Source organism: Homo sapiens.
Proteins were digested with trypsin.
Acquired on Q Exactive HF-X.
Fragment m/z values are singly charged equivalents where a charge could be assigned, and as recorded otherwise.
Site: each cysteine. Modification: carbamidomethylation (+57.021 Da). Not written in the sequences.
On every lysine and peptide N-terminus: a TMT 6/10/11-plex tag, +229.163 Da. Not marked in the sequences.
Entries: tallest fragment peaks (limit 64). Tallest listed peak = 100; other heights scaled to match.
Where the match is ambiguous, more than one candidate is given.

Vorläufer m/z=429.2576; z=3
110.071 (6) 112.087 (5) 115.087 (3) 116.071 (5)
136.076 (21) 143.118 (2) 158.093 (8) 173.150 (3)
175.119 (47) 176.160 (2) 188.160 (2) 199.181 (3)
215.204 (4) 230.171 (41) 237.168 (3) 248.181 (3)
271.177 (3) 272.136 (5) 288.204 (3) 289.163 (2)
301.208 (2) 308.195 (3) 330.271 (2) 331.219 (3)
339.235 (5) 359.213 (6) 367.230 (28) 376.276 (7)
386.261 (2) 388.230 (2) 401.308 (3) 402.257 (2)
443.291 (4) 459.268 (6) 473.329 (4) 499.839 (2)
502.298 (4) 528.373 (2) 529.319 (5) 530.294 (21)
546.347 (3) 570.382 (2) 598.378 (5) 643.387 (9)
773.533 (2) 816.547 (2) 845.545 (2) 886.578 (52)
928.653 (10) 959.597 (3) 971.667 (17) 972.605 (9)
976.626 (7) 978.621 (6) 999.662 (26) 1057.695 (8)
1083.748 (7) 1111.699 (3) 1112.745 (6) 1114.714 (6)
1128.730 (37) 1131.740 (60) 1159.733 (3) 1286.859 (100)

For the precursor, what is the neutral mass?
That works out to 1284.751 Da: (m/z − 1.00728) × 3.

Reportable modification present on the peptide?
Negative.

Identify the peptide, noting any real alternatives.
HYLLAAVNR (prob. 99%)

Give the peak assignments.
110.07: imm H, 112.09: imm R-NH3, 136.08: imm Y, 158.09: y1-NH3, 175.12: y1, 230.17: tag ion, 272.14: y2-NH3, 289.16: y2, 339.24: a1, 367.23: b1, 388.23: y3, 459.27: y4, 502.30: a2, 530.29: b2, 643.39: precursor++

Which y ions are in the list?
y1, y2, y3 and y4.